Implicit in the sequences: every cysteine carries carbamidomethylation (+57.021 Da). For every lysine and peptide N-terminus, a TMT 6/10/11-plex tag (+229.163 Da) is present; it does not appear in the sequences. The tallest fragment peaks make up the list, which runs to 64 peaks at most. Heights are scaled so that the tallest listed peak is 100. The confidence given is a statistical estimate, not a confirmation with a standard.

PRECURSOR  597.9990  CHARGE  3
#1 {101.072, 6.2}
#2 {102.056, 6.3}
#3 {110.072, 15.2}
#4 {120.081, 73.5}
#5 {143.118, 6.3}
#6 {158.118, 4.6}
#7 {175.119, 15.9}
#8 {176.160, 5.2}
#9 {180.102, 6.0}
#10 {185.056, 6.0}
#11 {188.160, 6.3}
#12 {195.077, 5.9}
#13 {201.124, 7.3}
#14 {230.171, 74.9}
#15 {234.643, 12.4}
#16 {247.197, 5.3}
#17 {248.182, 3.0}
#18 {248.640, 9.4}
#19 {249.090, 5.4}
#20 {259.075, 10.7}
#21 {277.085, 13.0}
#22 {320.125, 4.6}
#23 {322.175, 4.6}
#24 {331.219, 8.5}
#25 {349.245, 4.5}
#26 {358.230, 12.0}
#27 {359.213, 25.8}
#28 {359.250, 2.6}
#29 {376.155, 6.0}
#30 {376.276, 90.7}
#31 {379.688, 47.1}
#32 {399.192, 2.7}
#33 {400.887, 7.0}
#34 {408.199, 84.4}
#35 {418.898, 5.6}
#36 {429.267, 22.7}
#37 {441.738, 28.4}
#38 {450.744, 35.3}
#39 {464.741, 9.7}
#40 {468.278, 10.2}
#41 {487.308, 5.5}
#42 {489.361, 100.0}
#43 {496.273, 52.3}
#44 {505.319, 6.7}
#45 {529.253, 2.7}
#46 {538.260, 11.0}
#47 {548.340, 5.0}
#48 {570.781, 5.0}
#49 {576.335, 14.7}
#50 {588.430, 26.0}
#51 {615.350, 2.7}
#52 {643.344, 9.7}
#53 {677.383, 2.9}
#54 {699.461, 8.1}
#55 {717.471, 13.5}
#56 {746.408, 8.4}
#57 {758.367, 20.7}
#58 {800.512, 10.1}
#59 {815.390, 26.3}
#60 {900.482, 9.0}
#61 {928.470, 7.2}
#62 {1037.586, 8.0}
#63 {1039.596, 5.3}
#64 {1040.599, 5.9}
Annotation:
y2 489.361
y1 376.276
b5^2 408.199
cleaved tag 230.171
immonium F 120.081
b2 496.273
b4^2 379.688
b5 815.390
y3 588.430
b1 359.213
b4 758.367
immonium H 110.072
y4 717.471
internal M(ox)E 277.085
b7^2 538.260
internal M(ox)E-H2O 259.075
a2 468.278
y5-CH4SO 800.512
b3 643.344
b6^2 464.741
b2^2 248.640
a6 900.482
a1 331.219
y4-H2O 699.461
b6 928.470
immonium E 102.056
internal M(ox)EV 376.155
internal M(ox)E-CO 249.090
b3^2 322.175
internal FDG 320.125
a3 615.350
b7-H2O^2 529.253
b5-H2O^2 399.192
y1-NH3 359.250
Leading candidate: EHFDGIM(ox)EVLK, 99%
Mass error: +6.1 ppm | Matched intensity: 75% | Organism: Mus musculus | Order taken from the database: none

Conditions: The sample originates from Mus musculus. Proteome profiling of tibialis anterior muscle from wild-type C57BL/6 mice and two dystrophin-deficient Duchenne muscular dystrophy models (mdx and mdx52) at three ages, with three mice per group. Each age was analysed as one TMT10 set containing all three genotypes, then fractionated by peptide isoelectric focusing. Peptides were produced with trypsin as the protease. Instrument and fragmentation method: Q Exactive, HCD.